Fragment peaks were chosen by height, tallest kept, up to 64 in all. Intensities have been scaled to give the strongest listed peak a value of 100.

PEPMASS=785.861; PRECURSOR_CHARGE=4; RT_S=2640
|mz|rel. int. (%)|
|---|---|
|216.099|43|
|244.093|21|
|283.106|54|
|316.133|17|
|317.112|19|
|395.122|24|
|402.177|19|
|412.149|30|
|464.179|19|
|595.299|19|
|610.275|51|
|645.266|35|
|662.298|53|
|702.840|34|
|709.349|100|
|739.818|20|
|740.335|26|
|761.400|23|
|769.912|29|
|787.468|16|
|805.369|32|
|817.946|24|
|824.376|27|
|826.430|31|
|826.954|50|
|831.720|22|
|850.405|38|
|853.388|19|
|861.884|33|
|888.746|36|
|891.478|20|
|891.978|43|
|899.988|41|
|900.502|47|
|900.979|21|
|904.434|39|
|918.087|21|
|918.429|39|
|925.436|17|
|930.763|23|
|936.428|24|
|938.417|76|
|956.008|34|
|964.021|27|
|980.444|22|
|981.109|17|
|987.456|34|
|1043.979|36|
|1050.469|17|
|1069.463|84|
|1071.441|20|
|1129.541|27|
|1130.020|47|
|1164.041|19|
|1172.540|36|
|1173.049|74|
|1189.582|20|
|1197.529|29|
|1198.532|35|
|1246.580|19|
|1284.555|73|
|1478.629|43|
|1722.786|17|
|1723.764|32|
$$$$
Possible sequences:
  TTMGSDGFSGLNHIMIGHSQMNDVC(cam)FQR, 90%
Calculated mass: 3139.3732 Da | Matched intensity: 40% | Cleavages seen: 13 of 27 | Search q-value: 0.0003 | Species: Influenza B
Identified fragments: {"y5": 709.349, "y8": 1069.463, "y7": 938.417, "y20²⁺ iso1": 1173.049, "y10": 1284.555, "y4": 610.275, "y12": 1478.629, "y15²⁺": 918.429, "y20²⁺": 1172.540, "y17²⁺": 1043.979, "y9 iso1": 1198.532, "y14²⁺": 861.884, "y9": 1197.529, "y6": 824.376, "y25³⁺": 936.428, "y12²⁺": 739.818, "int(GSDG)": 317.112, "y20-NH3²⁺": 1164.041, "b3-H2O": 316.133, "y14": 1722.786}

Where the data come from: The study covers Influenza B virus and Influenza B virus (B/Yamanashi/61/2008). Experimental condition: strain: B/Yamanashi/61/2008; extract: in-gel tryptic digest. Proteins were digested with trypsin. These spectra were measured on Q Exactive.